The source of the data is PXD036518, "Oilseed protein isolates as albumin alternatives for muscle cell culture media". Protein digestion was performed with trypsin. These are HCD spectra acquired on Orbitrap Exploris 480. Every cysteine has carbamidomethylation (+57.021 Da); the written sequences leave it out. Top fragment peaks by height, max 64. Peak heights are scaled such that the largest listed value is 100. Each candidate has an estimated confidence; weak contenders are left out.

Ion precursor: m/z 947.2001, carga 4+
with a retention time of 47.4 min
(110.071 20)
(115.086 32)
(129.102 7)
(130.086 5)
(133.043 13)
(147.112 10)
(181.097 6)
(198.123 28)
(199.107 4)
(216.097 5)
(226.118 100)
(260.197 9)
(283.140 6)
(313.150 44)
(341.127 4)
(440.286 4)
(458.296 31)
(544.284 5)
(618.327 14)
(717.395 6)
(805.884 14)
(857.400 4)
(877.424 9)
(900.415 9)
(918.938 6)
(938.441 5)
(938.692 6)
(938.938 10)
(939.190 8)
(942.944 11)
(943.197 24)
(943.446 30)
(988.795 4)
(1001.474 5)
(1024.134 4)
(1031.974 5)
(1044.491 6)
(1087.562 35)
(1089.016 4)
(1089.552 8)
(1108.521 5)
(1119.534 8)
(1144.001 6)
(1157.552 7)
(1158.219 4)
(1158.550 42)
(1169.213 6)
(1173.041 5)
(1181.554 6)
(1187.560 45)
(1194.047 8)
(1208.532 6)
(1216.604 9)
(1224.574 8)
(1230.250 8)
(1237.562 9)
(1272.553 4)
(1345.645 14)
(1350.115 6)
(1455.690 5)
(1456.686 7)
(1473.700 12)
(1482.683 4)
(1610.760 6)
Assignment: PQSPQQRPPLLQQ(deam)CCNELHQEEPLCVCPTLK - low; else PQSPQQRPPLLQ(deam)QCCNELHQEEPLCVCPTLK - very low; else PQSPQQRPPLLQQCCN(deam)ELHQEEPLCVCPTLK - very low
The doubt is over which residue is modified.
Peak annotations, assuming the first: 110.071: immonium H, 129.102: y1-18, 130.086: y1-17, 133.043: immonium C(cam), 147.112: y1, 181.097: int(PT-18), 198.123: a2, 199.107: int(PT), 216.097: int(QS), 226.118: b2, 260.197: y2, 313.150: b3, 440.286: y4-18, 458.296: y4, 544.284: y9^2, 618.327: y5, 717.395: y6, 805.884: y13^2, 857.400: b21^3, 877.424: y7, 900.415: b22^3, 942.944: precursor-17^4, 943.197: precursor-17^4 isotope, 943.446: precursor-17^4 2nd isotope, 988.795: y24^3, 1031.974: b17^2, 1087.562: y9, 1144.001: y18^2, 1158.550: y28^3, 1187.560: y29^3, 1208.532: y19^2, 1216.604: y10, 1230.250: y30^3, 1272.553: y20^2, 1345.645: y11, 1350.115: b22^2, 1455.690: y12-18, 1456.686: y12-17, 1473.700: y12, 1482.683: y24^2, 1610.760: y13